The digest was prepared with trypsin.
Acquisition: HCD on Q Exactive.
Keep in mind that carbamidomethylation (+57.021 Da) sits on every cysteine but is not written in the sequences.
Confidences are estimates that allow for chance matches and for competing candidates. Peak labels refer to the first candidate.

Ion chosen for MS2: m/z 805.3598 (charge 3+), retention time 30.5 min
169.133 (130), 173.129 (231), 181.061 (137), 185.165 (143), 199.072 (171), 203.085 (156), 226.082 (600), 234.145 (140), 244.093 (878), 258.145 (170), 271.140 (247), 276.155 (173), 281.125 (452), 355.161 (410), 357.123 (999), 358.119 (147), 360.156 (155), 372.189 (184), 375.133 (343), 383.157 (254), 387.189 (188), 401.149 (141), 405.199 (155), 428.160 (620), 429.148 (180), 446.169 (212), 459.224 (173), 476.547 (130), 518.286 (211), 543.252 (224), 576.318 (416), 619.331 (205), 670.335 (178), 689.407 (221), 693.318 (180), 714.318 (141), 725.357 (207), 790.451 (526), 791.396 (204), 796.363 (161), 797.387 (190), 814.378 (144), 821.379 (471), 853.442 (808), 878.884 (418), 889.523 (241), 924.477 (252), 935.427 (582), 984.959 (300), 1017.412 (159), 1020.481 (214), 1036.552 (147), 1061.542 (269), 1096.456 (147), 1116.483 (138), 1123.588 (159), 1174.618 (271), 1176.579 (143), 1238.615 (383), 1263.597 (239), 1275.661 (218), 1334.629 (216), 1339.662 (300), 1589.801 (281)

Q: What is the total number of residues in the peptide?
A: 21 residues in total.

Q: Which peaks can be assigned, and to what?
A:
276.155  y2+ +EK
405.199  y3+ +E
518.286  y4+ +L
619.331  y5+ +T
853.442  y7+ +PH
924.477  y8+ +A
1061.542  y9+ +H
1263.597  y11+ +SD
1334.629  y12+ +A
821.379  y14++ +CF
878.884  y15++ +D
935.427  y16++ +I
984.959  y17++ +V
1020.481  y18++ +A
244.093  b2+ +EN
375.133  b3+ +M
446.169  b4+ +A
258.145  y2-H2O+
387.189  y3-H2O+
226.082  b2-H2O+
357.123  b3-H2O+
428.160  b4-H2O+
429.148  b4-NH3+
203.085  internal MA

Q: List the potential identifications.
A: ENMAVIDCFASDHAPHTLEEK
Reliability: almost certain, 99%
Lower-ranked matches: -